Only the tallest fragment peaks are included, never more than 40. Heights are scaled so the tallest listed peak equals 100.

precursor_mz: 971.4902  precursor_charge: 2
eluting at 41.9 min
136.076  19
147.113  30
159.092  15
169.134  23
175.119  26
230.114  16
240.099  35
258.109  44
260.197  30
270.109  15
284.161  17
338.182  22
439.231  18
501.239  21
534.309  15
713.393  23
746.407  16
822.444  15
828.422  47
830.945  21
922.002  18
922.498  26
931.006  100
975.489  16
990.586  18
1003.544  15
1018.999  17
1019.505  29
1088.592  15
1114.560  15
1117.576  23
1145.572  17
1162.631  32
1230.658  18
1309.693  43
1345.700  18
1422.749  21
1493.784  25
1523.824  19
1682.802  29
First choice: RAGTDVIN[+0.9840]FLSNFMDLK - fairly confident, 90%
PTMs: deamidation on N8; Theoretical neutral mass: 1940.9666 Da; Precursor mass error: -0.4 ppm; Backbone bonds with an ion: 6 of 16; Neutral mass: 1940.966 Da; Order not shown by the fragments: R1-D5, V6-I7, L10-D15
Fragment ions: 147.113 y1 | 230.114 internal AGT | 260.197 y2 | 501.239 b5 | 713.393 b7 | 828.422 b8 | 975.489 b9 | 1114.560 y9 | 1682.802 b15

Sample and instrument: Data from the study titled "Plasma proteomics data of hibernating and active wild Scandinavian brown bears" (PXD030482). The sample derives from Ursus arctos arctos. The sample: material: blood plasma (EDTA); extract: 50K MWCO filter permeate. The proteins were cleaved with trypsin. Acquired on Q Exactive HF with HCD.